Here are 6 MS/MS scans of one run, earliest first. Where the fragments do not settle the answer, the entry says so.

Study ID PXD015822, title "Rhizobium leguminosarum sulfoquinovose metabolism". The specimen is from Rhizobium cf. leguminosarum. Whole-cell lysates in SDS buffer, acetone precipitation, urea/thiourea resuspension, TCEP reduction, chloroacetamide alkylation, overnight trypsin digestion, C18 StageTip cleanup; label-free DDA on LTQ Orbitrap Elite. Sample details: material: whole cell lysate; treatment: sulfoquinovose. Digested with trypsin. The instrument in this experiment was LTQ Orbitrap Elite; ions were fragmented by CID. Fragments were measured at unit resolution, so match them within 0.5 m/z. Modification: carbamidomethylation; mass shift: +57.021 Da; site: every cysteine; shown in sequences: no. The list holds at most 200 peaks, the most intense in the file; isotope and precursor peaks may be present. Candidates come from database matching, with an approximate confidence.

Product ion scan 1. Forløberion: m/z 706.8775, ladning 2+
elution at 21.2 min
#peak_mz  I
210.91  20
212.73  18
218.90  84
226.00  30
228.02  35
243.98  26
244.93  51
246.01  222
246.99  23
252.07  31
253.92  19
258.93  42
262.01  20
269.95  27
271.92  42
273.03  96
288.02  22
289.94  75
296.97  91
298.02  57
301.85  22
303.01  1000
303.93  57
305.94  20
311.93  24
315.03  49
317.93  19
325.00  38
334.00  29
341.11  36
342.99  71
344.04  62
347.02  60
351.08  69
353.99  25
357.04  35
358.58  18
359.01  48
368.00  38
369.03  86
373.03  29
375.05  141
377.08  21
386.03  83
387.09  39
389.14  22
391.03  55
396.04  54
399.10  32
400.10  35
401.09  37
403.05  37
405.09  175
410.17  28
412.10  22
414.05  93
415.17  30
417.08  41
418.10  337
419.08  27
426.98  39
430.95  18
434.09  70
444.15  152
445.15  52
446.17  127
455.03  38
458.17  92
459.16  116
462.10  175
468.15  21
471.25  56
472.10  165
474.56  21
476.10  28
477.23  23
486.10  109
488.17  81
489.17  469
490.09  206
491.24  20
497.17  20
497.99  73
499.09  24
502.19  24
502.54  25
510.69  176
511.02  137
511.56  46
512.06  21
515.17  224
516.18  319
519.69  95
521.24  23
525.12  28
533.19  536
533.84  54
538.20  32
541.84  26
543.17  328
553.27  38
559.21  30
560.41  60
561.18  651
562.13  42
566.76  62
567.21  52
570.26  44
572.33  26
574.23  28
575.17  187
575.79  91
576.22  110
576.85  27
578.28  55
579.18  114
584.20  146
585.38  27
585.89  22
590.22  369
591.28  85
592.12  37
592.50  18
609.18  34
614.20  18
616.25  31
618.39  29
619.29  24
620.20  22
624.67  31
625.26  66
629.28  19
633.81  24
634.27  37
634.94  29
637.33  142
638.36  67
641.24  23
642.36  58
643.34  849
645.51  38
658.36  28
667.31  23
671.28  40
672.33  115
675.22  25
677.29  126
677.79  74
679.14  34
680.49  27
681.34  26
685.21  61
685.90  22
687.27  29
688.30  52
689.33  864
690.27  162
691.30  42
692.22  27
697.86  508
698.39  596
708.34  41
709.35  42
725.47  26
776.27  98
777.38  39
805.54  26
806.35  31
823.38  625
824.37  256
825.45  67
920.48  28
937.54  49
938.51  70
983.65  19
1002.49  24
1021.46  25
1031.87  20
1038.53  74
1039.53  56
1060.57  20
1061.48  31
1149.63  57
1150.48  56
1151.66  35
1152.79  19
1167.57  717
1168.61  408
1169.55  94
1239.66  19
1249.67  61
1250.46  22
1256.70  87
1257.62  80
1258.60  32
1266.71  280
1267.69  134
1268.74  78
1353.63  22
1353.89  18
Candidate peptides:
1. RPVNAVADNTEVK - moderate, 70%
Peak assignments: b11+ at 1167.57 | b8+ at 823.38 | parent-H2O++ at 697.86 | b11+ 13C at 1168.61 | y5+ at 590.22 | b12+ at 1266.71 | b8+ 13C at 824.37 | y2+ at 246.01 | b11++ at 584.20 | b6+ at 637.33 | y3+ at 375.05 | b12+ 13C at 1267.69 | y4-NH3+ at 459.16 | y7+ at 776.27 | b10++ at 519.69 | y4-H2O+ at 458.17 | y12+ at 1256.70 | y5+ 13C at 591.28 | y12+ 13C at 1257.62 | b10+ at 1038.53 | b6+ 13C at 638.36 | b10+ 13C at 1039.53 | y6-NH3+ at 688.30 | y7+ 13C at 777.38 | b5+ at 538.20 | b8-NH3+ at 806.35 | y6-H2O+ at 687.27 | b10-NH3+ at 1021.46 | b5-NH3+ at 521.24

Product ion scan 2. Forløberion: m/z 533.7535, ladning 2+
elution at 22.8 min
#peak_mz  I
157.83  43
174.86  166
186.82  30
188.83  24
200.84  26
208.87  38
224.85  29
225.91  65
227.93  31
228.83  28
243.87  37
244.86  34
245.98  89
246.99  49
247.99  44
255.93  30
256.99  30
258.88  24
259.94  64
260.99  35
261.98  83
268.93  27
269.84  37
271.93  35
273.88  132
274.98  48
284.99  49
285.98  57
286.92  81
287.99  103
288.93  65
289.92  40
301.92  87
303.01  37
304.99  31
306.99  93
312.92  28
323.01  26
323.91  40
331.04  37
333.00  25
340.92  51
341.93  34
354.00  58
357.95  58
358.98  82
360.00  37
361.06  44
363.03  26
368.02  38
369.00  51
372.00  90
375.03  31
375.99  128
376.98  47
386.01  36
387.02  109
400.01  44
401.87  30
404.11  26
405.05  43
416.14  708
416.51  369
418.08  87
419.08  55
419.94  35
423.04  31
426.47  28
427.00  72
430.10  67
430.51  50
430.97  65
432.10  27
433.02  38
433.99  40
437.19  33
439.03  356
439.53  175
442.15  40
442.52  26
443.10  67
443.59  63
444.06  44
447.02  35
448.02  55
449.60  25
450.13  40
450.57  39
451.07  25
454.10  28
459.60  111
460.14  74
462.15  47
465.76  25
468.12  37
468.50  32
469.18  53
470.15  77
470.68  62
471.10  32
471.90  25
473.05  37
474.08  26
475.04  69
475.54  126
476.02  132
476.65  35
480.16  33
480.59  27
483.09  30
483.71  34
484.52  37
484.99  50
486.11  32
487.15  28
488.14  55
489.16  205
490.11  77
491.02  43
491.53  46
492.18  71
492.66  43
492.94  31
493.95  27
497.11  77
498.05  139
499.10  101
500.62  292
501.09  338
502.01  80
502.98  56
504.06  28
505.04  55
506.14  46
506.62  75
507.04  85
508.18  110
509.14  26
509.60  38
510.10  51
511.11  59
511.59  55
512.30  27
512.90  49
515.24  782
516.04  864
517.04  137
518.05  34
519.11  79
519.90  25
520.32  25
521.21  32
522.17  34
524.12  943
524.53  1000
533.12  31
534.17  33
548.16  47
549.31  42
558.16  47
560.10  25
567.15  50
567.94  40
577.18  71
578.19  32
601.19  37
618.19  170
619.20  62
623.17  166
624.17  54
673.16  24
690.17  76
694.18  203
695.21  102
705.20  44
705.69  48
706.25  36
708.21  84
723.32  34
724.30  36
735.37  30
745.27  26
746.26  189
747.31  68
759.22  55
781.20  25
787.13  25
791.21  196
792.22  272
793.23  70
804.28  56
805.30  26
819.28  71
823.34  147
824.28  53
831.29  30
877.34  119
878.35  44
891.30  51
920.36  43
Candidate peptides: unidentified

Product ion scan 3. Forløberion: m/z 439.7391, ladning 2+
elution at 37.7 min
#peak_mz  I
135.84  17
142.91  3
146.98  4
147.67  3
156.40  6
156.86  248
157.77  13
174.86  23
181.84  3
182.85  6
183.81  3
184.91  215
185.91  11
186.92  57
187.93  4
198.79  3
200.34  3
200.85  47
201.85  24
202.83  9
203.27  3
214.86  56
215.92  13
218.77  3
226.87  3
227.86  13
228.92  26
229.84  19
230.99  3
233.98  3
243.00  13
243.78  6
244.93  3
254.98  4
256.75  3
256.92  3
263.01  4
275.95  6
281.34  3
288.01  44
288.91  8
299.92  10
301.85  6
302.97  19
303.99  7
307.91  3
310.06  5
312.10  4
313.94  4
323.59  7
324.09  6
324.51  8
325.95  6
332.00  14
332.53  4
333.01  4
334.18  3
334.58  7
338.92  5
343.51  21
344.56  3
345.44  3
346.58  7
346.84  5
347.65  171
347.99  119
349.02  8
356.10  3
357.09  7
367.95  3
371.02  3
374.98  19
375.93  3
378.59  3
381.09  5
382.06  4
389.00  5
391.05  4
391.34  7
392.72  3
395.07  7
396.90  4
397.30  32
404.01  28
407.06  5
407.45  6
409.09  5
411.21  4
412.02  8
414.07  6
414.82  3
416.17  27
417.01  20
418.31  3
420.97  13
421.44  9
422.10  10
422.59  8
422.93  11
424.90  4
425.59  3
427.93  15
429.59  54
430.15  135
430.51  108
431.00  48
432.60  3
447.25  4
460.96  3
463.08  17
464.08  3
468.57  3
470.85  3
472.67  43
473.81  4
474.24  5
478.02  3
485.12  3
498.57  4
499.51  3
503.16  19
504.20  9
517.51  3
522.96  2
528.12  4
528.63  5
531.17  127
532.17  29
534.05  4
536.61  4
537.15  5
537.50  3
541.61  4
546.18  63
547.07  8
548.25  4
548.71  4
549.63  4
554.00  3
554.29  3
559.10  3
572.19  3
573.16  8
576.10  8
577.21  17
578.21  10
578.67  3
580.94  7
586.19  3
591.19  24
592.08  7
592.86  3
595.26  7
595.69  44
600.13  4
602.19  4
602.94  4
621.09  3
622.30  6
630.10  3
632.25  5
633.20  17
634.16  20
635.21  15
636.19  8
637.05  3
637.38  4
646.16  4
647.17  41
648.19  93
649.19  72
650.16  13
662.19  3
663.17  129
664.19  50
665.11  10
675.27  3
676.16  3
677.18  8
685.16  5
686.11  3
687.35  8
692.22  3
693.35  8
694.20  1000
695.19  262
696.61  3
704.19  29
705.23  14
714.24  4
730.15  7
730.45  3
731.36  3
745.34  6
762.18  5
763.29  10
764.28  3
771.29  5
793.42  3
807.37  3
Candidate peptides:
1. AIYDQLR - weak, 45%
2. ALYDQIR - weak, 45%
Peak assignments (best match): y5+ at 694.20 | y5+ 13C at 695.19 | y1-H2O+ or a2+ at 156.86 | b2+ at 184.91 | y5++ at 347.65 | y4+ at 531.17 | b3+ at 347.99 | parent-H2O++ at 430.51 | y2+ at 288.01 | y4+ 13C at 532.17 | b6+ at 704.19 | y6++ at 404.01 | y3+ at 416.17 | b5+ at 591.19 | y1+ at 174.86 | b6+ 13C at 705.23 | b5+ 13C at 592.08

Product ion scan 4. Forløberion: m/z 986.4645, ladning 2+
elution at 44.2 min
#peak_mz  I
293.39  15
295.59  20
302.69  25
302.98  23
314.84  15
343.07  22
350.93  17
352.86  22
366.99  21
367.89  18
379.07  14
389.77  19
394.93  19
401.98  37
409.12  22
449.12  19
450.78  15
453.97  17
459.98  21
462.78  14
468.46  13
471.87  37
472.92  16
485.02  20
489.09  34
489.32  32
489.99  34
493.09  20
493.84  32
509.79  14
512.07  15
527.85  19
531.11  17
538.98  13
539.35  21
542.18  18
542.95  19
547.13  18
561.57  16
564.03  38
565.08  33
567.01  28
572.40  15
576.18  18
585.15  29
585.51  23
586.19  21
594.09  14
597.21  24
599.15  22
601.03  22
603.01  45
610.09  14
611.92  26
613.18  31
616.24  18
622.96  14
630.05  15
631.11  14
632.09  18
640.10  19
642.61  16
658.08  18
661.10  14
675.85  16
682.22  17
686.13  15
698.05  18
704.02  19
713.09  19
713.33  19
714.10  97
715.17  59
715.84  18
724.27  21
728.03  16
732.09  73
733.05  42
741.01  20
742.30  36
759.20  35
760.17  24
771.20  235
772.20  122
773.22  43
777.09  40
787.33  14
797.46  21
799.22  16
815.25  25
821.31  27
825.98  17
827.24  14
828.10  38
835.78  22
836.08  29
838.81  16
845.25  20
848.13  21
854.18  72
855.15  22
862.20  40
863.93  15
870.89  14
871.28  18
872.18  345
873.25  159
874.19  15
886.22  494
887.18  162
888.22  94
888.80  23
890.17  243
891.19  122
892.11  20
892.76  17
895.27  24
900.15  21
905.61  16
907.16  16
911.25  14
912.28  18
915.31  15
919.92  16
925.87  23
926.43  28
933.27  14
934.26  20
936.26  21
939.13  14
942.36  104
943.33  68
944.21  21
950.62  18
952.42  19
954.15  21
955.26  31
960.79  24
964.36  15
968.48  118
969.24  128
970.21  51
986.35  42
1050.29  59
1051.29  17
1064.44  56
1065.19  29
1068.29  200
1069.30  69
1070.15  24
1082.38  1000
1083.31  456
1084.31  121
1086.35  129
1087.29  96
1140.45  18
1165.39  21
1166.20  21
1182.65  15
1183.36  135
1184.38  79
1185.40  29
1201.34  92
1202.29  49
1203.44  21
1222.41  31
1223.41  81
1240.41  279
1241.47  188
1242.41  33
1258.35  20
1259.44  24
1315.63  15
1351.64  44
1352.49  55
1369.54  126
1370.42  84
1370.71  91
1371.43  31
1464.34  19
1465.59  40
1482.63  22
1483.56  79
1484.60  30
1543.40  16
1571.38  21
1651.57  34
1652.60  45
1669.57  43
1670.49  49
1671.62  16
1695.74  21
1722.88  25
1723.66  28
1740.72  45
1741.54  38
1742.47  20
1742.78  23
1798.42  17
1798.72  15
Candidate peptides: no confident match

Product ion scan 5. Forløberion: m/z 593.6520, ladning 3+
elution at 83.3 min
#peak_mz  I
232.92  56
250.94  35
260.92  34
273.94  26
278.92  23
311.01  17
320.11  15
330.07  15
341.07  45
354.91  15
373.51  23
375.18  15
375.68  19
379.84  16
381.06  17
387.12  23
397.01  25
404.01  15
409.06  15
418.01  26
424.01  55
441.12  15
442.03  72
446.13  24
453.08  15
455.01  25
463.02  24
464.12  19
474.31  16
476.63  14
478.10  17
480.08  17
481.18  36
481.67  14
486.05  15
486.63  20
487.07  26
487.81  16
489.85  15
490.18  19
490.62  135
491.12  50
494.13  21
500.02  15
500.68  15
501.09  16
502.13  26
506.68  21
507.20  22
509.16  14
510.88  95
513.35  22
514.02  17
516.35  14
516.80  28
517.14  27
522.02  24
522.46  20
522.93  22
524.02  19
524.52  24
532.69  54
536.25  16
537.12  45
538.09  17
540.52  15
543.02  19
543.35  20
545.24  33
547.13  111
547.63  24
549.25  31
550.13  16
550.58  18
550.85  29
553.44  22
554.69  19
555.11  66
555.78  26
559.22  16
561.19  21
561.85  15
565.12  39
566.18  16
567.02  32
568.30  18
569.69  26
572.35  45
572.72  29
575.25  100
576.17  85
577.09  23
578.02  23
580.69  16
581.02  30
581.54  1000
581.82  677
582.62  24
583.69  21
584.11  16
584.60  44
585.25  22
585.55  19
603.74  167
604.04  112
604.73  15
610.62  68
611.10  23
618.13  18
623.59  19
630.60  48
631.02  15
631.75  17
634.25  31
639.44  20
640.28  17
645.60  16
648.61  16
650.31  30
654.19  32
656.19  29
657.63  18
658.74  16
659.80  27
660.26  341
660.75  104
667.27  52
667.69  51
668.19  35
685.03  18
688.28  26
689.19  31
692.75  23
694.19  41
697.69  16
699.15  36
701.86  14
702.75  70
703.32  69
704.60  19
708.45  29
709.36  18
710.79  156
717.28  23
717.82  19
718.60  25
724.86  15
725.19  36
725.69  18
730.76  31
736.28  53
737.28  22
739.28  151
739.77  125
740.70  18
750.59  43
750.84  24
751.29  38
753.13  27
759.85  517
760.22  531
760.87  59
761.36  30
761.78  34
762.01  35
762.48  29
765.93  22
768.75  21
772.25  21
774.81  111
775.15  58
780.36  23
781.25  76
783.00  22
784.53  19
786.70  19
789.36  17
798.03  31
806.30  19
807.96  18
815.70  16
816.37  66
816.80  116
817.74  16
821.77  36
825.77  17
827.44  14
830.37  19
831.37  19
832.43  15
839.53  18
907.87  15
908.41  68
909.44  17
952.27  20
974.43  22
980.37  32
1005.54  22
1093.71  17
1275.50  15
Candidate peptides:
1. ETAGTILIFSSSHFLR - very strong, 98%
Residues the ladder does not order: E1-T2, F9-S12, H13-R16
Peak assignments: y11++ at 660.26 | y10++ at 603.74 | y12++ at 710.79 | y13++ at 739.28 | y8++ at 490.62 | y15-H2O++ or y15-NH3++ at 816.80 | y9++ at 547.13 | y14++ at 774.81 | y4+ at 572.35

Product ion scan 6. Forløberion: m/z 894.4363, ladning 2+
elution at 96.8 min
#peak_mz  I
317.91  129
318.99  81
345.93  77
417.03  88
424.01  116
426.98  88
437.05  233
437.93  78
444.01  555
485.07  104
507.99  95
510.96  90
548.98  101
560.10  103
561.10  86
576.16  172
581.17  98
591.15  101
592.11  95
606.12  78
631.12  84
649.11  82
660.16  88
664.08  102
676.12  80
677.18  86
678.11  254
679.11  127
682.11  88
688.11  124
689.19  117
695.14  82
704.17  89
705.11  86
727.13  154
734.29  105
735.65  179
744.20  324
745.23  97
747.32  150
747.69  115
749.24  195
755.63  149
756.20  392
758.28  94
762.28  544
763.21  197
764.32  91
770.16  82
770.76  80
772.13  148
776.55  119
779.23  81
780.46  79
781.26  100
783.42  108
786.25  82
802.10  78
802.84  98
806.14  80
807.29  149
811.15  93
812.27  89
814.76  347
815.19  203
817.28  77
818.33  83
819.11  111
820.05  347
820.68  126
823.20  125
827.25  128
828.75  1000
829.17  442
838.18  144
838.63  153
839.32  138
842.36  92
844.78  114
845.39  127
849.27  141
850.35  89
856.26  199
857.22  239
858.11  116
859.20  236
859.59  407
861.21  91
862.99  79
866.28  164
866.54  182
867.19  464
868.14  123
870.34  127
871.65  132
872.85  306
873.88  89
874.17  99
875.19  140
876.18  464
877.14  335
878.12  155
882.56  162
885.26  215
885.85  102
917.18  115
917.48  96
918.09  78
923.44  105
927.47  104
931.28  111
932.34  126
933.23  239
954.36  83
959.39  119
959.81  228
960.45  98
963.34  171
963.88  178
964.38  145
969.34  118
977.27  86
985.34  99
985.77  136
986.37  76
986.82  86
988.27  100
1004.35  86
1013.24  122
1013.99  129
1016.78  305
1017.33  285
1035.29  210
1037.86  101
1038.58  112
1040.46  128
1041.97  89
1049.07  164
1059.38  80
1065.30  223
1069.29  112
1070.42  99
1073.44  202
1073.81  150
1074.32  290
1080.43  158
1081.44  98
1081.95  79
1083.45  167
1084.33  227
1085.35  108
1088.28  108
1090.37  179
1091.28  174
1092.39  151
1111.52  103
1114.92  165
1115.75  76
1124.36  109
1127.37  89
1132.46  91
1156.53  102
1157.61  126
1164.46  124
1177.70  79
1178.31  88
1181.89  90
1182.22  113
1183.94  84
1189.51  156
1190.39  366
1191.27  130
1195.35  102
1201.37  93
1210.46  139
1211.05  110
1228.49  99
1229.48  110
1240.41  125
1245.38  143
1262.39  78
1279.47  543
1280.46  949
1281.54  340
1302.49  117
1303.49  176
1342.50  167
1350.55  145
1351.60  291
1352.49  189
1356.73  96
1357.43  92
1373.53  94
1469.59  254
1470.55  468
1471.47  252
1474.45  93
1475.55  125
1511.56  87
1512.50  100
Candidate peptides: unassigned